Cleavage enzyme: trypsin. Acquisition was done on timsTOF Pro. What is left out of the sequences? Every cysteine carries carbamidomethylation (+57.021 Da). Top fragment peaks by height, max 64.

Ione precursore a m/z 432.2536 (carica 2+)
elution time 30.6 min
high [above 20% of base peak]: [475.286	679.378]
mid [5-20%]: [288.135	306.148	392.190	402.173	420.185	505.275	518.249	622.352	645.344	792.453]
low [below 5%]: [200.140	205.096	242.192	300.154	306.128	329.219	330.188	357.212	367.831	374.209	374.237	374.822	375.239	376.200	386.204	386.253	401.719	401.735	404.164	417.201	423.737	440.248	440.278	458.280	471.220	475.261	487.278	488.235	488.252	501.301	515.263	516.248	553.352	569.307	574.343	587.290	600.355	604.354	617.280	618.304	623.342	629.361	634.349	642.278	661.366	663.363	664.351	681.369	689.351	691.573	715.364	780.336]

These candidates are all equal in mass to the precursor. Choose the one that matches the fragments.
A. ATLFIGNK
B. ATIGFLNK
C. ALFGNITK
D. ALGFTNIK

D, sequence ALGFTNIK. For the b and y ions, the match counts are 1 for A, 2 for B, 3 for C and 5 for D.

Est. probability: 0.99
Fragment matches: 205.096 is int. GF | 357.212 is y(3)-NH3 | 374.237 is y(3) | 420.185 is int. GFTN | 423.737 is precursor-NH3(2+) | 475.286 is y(4) | 587.290 is b(6)-NH3 | 622.352 is y(5) | 661.366 is y(6)-H2O | 679.378 is y(6) | 792.453 is y(7)